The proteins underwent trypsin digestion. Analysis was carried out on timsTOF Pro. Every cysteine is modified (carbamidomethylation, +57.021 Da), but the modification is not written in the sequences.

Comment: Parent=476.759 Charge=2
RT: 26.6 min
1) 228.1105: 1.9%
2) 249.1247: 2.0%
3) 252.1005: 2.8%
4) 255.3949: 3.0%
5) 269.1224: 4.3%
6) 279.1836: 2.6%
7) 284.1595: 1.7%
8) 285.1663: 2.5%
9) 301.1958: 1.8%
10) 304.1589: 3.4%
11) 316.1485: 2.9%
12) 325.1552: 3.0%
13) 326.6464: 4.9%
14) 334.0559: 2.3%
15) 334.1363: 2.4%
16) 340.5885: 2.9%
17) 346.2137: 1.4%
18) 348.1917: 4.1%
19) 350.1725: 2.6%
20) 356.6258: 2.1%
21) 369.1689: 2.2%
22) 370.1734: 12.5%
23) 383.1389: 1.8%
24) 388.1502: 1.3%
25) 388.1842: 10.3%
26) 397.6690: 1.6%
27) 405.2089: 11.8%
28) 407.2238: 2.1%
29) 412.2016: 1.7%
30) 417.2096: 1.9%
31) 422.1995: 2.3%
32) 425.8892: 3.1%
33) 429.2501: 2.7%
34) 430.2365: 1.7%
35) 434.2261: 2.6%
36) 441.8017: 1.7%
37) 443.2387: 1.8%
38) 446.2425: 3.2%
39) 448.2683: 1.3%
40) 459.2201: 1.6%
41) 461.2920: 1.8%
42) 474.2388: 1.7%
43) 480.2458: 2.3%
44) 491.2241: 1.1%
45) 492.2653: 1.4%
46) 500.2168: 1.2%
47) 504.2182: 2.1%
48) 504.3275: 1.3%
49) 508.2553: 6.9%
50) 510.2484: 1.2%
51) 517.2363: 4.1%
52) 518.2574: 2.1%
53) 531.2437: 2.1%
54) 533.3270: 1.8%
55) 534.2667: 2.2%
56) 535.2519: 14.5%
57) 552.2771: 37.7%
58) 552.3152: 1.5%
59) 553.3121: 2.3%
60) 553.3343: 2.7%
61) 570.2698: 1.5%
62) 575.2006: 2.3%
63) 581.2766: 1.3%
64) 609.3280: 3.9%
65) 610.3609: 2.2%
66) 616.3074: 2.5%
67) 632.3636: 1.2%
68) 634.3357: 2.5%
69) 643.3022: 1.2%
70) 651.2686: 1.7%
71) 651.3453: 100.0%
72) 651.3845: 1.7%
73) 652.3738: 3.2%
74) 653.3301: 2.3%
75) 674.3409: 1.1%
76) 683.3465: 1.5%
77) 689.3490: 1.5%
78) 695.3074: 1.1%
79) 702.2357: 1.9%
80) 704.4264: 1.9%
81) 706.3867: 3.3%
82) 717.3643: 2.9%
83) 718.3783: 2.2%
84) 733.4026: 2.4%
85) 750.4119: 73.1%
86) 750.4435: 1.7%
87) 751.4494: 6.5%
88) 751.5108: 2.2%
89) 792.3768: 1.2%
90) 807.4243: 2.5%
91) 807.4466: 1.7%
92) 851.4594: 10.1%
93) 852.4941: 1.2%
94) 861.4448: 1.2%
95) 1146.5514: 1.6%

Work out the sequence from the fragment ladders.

Precursor m/z 476.759 at 2+ works out to 951.503 Da neutral mass.

y series, reading in from the C-terminus, initial value water plus a proton (19.018):
y2 304.1589: +285.1411 = possibly E + R, or V + W (order not shown)
y3 405.2089: +101.0500 = T
y4 552.2771: +147.0682 = F
y5 651.3453: +99.0682 = V
y6 750.4119: +99.0666 = V
y7 851.4594: +101.0475 = T
Between the last y ion and the whole peptide (MH+): 101.05 = T

What the steps support is TTVVFT(285.1411 Da); they leave the rest open.

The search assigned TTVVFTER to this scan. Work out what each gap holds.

285.1411: ER, 285.144 by calculation
Calculated mass 951.503 Da; observed 951.503 Da.

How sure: 0.99
Fragment annotation:
- 651.3453: y5
- 750.4119: y6
- 552.2771: y4
- 535.2519: y4-17
- 405.2089: y3
- 388.1842: y3-17
- 851.4594: y7
- 348.1917: internal VFT
- 304.1589: y2
- 534.2667: y4-18
- 249.1247: internal FT
- 284.1595: b3-18
- 346.2137: internal VVF